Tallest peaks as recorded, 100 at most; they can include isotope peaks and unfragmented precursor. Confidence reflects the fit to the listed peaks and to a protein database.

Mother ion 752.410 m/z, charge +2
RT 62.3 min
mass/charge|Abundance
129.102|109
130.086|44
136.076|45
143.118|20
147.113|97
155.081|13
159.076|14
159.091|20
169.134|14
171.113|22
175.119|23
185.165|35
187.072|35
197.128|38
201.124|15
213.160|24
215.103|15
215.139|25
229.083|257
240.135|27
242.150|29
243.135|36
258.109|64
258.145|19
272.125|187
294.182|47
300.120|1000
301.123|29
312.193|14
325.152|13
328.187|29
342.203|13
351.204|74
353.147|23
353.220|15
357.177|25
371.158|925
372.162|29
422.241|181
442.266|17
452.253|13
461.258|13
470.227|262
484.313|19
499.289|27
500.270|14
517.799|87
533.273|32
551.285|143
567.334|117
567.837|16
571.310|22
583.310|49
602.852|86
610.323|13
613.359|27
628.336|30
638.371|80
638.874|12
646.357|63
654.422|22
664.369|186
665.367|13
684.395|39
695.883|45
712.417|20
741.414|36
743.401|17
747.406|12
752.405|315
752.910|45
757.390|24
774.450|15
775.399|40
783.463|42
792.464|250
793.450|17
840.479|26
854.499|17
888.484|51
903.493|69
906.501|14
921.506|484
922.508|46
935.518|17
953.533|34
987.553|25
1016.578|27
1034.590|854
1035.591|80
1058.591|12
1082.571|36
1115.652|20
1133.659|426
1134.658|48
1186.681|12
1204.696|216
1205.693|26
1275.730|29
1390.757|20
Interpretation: (+42.01)-ADAAVIEKLEAGFK
Estimated probability: 99%
Modifications: acetylation on the N-terminus | Chemical formula: C68H110N16O22 | Matched intensity: 91% | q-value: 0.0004
Peak identities: {"129.102": "y1-H2O", "130.086": "y1-NH3", "143.118": "internal AV-CO", "147.113": "y1", "159.076": "internal DA-CO", "171.113": "internal AV", "185.165": "internal VI-CO", "187.072": "internal DA", "213.160": "internal VI", "215.139": "internal IE-CO", "229.083": "b2", "240.135": "internal EK-H2O", "242.150": "internal AAV", "243.135": "internal IE", "258.109": "internal DAA", "258.145": "internal EK", "272.125": "a3", "294.182": "y2", "300.120": "b3", "301.123": "b3 isotope", "342.203": "internal VIE", "351.204": "y3", "353.147": "b4-H2O", "357.177": "internal DAAV", "371.158": "b4", "372.162": "b4 isotope", "422.241": "y4", "442.266": "internal KLEA", "452.253": "y8-H2O^2+", "461.258": "y8^2+", "470.227": "b5", "484.313": "internal IEKL", "500.270": "internal EKLE", "517.799": "y9^2+", "533.273": "y5-H2O", "551.285": "y5", "567.334": "y10^2+", "567.837": "y10^2+ isotope", "583.310": "b6", "602.852": "y11^2+", "638.371": "y12^2+", "638.874": "y12^2+ isotope", "646.357": "y6-H2O", "664.369": "y6", "665.367": "y6 isotope", "695.883": "y13^2+", "743.401": "parent-H2O^2+", "752.405": "parent^2+", "752.910": "parent^2+ isotope", "774.450": "y7-H2O", "792.464": "y7", "903.493": "y8-H2O", "921.506": "y8", "922.508": "y8 isotope", "935.518": "b9-H2O", "953.533": "b9", "1016.578": "y9-H2O", "1034.590": "y9", "1035.591": "y9 isotope", "1082.571": "b10", "1115.652": "y10-H2O", "1133.659": "y10", "1134.658": "y10 isotope", "1186.681": "y11-H2O", "1204.696": "y11", "1205.693": "y11 isotope", "1275.730": "y12", "1390.757": "y13"}

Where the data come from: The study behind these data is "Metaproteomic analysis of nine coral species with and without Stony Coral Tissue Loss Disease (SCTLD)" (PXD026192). Conditions of this sample: organism: Pseudodiploria strigosa; material: coral nubbin (tissue with skeleton). The protein sample was treated with trypsin for digestion. What were the spectra measured on? Orbitrap Fusion Lumos.